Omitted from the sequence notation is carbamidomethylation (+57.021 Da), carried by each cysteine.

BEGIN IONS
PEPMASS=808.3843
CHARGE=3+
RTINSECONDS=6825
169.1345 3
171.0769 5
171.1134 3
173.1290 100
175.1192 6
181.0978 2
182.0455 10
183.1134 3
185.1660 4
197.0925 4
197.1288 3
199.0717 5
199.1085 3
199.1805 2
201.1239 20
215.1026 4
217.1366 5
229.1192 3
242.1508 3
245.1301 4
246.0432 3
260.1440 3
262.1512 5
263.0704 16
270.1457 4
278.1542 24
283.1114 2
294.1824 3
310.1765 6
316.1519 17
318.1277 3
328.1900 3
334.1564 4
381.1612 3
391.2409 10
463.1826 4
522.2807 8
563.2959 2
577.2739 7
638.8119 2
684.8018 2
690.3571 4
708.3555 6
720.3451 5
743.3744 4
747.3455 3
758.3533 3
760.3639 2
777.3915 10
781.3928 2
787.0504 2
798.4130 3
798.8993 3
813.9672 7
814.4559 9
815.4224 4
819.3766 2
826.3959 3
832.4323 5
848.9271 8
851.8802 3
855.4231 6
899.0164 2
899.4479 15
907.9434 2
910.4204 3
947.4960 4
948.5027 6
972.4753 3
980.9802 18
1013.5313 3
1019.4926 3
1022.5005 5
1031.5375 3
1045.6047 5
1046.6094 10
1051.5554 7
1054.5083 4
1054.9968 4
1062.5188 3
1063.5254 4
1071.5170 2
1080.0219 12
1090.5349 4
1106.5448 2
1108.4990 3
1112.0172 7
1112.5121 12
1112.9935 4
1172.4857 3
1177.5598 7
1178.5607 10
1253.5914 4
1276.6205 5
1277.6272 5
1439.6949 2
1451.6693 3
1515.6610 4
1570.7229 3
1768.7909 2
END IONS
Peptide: SLDM[Oxidation]YTTCLRDPVFWMIMK
Assignment confidence: confident
Modifications: oxidation on M4
Molecular formula: C108H167N25O30S4
Theoretical neutral mass: 2422.1194 Da
Intensity explained: 53%
Bonds covered: 12 of 18
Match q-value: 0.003
Precursor neutral mass: 2422.131 Da
What each peak is: 278.1542 y(2)+, 391.2409 y(3)+, 522.2807 y(4)+, 708.3555 y(5)+, 855.4231 y(6)+, 1051.5554 y(8)+, 798.4130 y(12)++, 848.9271 y(13)++, 899.4479 y(14)++, 980.9802 y(15)++, 1054.5083 y(16)++, 1112.0172 y(17)++, 201.1239 b(2)+, 316.1519 b(3)+, 463.1826 b(4)+, 260.1440 y(2)-H2O+, 972.4753 y(15)-NH3++, 1022.5005 y(16)-CH4SO++, 1080.0219 y(17)-CH4SO++, 183.1134 b(2)-H2O+, 173.1290 a(2)+, 787.0504 prec-CH4SO+++, 169.1345 PV-CO internal, 197.1288 PV internal, 229.1192 LD internal, 263.0704 DM[Oxidation] internal, 318.1277 WM internal, 334.1564 FW internal, 1112.5121 y(17)++ M+1

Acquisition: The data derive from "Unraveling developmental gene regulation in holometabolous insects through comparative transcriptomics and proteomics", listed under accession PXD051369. This one is from Bombyx mori. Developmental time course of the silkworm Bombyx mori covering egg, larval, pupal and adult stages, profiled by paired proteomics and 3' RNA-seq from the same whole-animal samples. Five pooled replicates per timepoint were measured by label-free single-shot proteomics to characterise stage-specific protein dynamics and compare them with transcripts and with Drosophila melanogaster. Sample conditions: material: whole animal; time: pupa, day 3 post-pupation; stage: pupa. Cleavage enzyme: trypsin. Instrument: Orbitrap Exploris 480 (fragmentation by HCD).